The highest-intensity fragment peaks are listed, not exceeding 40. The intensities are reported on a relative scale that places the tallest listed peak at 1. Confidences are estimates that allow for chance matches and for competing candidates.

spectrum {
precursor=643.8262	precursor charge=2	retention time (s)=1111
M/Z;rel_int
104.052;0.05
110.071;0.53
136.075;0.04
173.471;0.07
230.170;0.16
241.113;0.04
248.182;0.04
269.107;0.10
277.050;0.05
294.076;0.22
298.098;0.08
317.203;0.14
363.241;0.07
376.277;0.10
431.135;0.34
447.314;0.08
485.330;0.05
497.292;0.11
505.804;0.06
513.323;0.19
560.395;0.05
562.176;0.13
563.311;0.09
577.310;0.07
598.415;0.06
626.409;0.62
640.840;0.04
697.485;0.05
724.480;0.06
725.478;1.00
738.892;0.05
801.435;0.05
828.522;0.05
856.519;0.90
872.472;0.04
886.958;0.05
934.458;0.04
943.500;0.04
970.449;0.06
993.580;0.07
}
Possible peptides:
  (tmt)-SPVLVMHC(cam)D (prob. 0.99)
Molecular formula: C52[13C]4H92N13[15N]O16S2 | Backbone bonds with an ion: 7 of 8 | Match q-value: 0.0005 | Measured neutral mass: 1285.638 Da
Labelled peaks: 104.052 = imm. M; 110.071 = imm. H; 230.170 = cleaved tag; 241.113 = int(MH-CO); 269.107 = int(MH); 294.076 = y2+; 298.098 = int(HC(cam)); 317.203 = b1+; 431.135 = y3+; 485.330 = a3+; 497.292 = b7++; 513.323 = b3+; 562.176 = y4+; 577.310 = b8++; 598.415 = a4+; 626.409 = b4+; 697.485 = a5+; 725.478 = b5+; 828.522 = a6+; 856.519 = b6+; 970.449 = y8+; 993.580 = b7+

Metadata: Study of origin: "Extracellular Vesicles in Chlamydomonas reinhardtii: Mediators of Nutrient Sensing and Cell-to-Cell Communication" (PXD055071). Derived from Chlamydomonas reinhardtii. Conditions of this sample: material: extracellular vesicles from culture medium. The sample was digested using trypsin. For these measurements the instrument was Orbitrap Fusion and fragmentation was done by HCD.